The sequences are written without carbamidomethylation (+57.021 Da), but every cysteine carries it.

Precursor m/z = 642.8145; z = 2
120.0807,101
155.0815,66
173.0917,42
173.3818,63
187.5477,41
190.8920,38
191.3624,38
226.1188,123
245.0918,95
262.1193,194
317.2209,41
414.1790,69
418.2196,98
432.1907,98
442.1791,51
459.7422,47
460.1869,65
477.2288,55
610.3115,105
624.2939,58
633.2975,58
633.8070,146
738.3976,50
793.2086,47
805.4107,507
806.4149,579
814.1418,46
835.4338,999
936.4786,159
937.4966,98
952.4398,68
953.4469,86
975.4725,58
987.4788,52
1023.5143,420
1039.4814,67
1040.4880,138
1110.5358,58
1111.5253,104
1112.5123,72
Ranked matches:
1) FNSTPASEIYR - 90%
Mass error: -0.1 ppm | Bond coverage: 3 of 10 | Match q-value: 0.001
Assigned peaks: 835.4338 = y7; 418.2196 = y7^2+; 936.4786 = y8; 1023.5143 = y9; 262.1193 = b2; 459.7422 = y8-18^2+; 245.0918 = b2-17; 432.1907 = b4-18; 633.8070 = precursor-18^2+; 120.0807 = Imm-F

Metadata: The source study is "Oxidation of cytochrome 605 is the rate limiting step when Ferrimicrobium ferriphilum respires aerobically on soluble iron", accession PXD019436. Derived from Ferrimicrobium acidiphilum DSM 19497. The study asks which respiratory proteins let the acidophilic actinobacterium Ferrimicrobium acidiphilum oxidise extracellular ferrous iron, combining in situ absorbance kinetics on intact cells with genomic and proteomic analysis. For the proteome, a single cell pellet was digested and fractionated offline into 12 fractions, each analysed by LC-MS/MS. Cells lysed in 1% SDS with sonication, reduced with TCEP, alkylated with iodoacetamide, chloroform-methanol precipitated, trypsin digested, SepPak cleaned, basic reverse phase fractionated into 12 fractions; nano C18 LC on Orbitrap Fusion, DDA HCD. Recorded for this sample: strain: DSM 19497; material: cells. Peptides were generated by digestion with trypsin. Spectra from Orbitrap Fusion, fragmentation method HCD.